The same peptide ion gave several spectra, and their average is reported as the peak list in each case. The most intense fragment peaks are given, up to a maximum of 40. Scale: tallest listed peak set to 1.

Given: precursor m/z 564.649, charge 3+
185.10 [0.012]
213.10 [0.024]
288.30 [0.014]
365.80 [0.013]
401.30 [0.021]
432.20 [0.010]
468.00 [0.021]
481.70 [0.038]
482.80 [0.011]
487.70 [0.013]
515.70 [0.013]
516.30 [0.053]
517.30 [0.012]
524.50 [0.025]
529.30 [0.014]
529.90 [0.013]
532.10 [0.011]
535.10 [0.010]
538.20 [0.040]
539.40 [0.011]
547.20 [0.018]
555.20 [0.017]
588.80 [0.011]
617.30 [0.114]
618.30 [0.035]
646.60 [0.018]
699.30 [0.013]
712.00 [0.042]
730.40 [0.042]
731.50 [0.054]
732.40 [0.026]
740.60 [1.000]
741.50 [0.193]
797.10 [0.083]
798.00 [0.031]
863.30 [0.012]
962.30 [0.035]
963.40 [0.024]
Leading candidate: VLGPTHEEVITDLIR [99%]
Modified residues: none
Explained intensity: 75%
Protein: Proline--tRNA ligase (proS, P16659)
Protein positions: 105-119
Order taken from the database: P4-V9, L13-R15
Assignments: y3 +LIR 401.30, y4 +D 516.30, y5 +T 617.30, y6 +I 730.40, y12++ 712.00, y13++ +G 740.60, y14++ +L 797.10, b2 +VL 213.10, b9 962.30, b9++ 481.70, b10++ +I 538.20, y13-H2O++ 731.50, y4 M+1 517.30, y5 M+1 618.30, b9 M+1 963.40

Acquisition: The sample comes from Escherichia coli. Fragmented using CID. Expect fragment mass errors of up to 0.5 m/z.